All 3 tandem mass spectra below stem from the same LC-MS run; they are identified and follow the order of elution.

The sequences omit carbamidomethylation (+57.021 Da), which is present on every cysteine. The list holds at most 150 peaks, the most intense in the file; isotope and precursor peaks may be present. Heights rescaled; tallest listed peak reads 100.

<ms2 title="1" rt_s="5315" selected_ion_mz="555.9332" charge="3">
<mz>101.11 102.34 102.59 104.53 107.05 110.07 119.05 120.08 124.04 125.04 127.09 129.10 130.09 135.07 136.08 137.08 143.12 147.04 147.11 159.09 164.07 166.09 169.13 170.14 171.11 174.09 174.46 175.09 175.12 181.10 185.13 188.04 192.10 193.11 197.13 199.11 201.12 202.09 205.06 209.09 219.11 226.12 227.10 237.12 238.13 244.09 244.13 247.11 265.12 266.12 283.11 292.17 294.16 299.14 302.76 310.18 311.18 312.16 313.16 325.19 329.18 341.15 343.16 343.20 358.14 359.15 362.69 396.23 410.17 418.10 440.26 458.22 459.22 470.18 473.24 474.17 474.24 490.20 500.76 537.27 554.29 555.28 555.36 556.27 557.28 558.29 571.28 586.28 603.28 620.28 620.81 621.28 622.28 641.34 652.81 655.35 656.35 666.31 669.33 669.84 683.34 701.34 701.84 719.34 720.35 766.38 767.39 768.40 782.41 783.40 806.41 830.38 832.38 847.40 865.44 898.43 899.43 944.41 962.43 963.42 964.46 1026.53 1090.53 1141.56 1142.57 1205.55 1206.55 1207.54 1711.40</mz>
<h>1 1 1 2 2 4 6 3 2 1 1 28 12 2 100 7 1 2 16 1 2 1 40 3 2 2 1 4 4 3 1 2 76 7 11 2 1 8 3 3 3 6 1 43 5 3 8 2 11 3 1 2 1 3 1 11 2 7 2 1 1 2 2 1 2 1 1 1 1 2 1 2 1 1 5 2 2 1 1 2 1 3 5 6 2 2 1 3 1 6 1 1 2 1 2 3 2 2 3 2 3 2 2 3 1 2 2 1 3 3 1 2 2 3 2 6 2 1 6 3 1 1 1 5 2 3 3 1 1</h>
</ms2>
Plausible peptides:
  YTPVDKDQVM[Oxidation]YYK [0.99]
Share of listed intensity explained: 64%; Organism: Bordetella bronchiseptica; Stretches of unproven order: Y1-T2
Peak annotations:
  147.11 y1
  310.18 y2
  473.24 y3
  237.12 y3²⁺
  620.28 y4
  719.34 y5
  847.40 y6
  962.43 y7
  1090.53 y8
  1205.55 y9
  603.28 y9²⁺
  652.81 y10²⁺
  701.34 y11²⁺
  265.12 b2
  129.10 y1-H2O
  130.09 y1-NH3
  292.17 y2-H2O
  556.27 y4-CH4SO
  655.35 y5-CH4SO
  783.40 y6-CH4SO
  830.38 y6-NH3
  898.43 y7-CH4SO
  944.41 y7-H2O
  1026.53 y8-CH4SO
  1141.56 y9-CH4SO
  571.28 y9-CH4SO²⁺
  620.81 y10-CH4SO²⁺
  247.11 b2-H2O
  169.13 internal PV-CO
  171.11 internal TP-CO
  181.10 internal TP-H2O
  197.13 internal PV
  199.11 internal TP
  244.09 internal DQ
  244.13 internal DK
  312.16 internal PVD
  343.16 internal DQV
  343.20 internal VDK
  410.17 internal VM[Oxidation]Y
  458.22 internal VDKD
  474.17 internal M[Oxidation]YY
  490.20 internal DQVM[Oxidation]
  555.28 internal PVDKD
  683.34 internal PVDKDQ
  101.11 K immonium
  136.08 Y immonium
  137.08 Y immonium M+1
  170.14 internal PV-CO M+1
  266.12 b2 M+1
  313.16 internal PVD M+1
  474.24 y3 M+1
  557.28 y4-CH4SO M+1
  621.28 y4 M+1
  656.35 y5-CH4SO M+1
  720.35 y5 M+1
  899.43 y7-CH4SO M+1
  1206.55 y9 M+1

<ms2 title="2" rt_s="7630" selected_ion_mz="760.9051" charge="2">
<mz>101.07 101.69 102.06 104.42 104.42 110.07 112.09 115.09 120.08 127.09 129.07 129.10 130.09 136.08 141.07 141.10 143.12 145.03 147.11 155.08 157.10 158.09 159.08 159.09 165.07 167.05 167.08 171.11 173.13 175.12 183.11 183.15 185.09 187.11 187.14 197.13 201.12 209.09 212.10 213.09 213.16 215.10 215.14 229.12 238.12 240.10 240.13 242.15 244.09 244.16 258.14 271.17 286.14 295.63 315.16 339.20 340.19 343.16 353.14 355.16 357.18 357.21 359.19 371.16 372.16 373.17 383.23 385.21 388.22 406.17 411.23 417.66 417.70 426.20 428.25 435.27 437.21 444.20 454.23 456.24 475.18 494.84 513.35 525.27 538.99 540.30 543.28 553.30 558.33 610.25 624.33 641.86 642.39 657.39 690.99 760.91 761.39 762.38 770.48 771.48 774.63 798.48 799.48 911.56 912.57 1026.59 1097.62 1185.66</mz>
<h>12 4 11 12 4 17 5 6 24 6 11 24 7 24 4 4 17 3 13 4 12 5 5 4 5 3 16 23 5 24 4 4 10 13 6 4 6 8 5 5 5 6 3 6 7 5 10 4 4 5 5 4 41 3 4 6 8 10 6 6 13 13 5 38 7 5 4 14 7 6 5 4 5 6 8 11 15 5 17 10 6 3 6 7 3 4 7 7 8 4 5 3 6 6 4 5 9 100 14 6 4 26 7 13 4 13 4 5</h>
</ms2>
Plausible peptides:
  [Gln->pyro-Glu]-QQPSADLGVERPLK [0.90]
Share of listed intensity explained: 18%; Organism: Bordetella bronchiseptica; Stretches of unproven order: Q1-Q2, P3-S4, G8-V9, R11-L13
Peak annotations:
  147.11 y1
  513.35 y4
  642.39 y5
  798.48 y7
  911.56 y8
  1026.59 y9
  1097.62 y10
  240.10 b2
  610.25 b6
  129.10 y1-H2O
  130.09 y1-NH3
  540.30 y10-H2O²⁺
  406.17 b4-H2O
  212.10 a2
  760.91 p²⁺
  101.07 Q immonium
  102.06 E immonium
  112.09 R-NH3 immonium
  799.48 y7 M+1
  912.57 y8 M+1

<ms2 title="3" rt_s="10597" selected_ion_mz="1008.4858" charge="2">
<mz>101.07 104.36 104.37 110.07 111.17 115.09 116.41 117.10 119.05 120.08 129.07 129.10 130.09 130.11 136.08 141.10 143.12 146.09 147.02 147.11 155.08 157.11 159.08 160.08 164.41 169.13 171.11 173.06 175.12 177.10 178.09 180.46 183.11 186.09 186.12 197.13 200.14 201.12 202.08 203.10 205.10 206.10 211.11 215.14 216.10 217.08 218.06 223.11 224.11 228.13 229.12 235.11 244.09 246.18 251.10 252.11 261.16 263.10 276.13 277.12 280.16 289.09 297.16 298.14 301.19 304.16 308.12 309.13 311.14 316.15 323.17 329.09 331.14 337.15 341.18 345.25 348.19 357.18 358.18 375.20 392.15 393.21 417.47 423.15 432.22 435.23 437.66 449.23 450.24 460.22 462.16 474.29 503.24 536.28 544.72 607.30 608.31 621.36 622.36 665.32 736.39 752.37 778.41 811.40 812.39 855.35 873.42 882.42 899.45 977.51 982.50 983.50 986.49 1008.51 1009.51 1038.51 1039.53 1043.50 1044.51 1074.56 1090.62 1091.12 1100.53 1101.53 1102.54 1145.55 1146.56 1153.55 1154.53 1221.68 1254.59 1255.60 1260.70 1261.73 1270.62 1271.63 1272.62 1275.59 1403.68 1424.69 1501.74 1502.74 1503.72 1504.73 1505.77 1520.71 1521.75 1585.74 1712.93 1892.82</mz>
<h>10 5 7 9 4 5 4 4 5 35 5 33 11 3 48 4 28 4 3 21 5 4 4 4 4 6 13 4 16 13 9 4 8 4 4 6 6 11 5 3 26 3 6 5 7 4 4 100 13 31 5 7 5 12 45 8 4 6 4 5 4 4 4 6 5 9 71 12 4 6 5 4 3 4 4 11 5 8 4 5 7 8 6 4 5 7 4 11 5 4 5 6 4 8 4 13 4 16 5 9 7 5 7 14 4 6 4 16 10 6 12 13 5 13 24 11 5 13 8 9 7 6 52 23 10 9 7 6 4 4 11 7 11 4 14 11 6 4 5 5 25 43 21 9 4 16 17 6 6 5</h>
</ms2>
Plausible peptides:
  GFVQCGLTDGVAGFSATNSK [0.90]
Share of listed intensity explained: 18%; Organism: Bordetella bronchiseptica; Stretches of unproven order: G1-F2, G6-L7, G10-V11, G13-F14, S15-A16, N18-S19
Peak annotations:
  147.11 y1
  348.19 y3
  449.23 y4
  607.30 y6
  811.40 y8
  882.42 y9
  1038.51 y11
  1153.55 y12
  1254.59 y13
  1424.69 y15
  205.10 b2
  304.16 b3
  432.22 b4
  129.10 y1-H2O
  130.09 y1-NH3
  503.24 y5-NH3
  177.10 a2
  101.07 Q immonium
  120.08 F immonium
  130.11 y1-H2O M+1
  206.10 b2 M+1
  450.24 y4 M+1
  608.31 y6 M+1
  812.39 y8 M+1
  1039.53 y11 M+1

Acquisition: The specimen is from Bordetella bronchiseptica. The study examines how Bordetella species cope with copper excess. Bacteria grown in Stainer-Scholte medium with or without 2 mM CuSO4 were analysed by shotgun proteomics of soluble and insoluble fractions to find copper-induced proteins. Recorded for this sample: material: cells; medium: Stainer-Scholte medium. Protease: trypsin. Analysis was carried out on Q Exactive.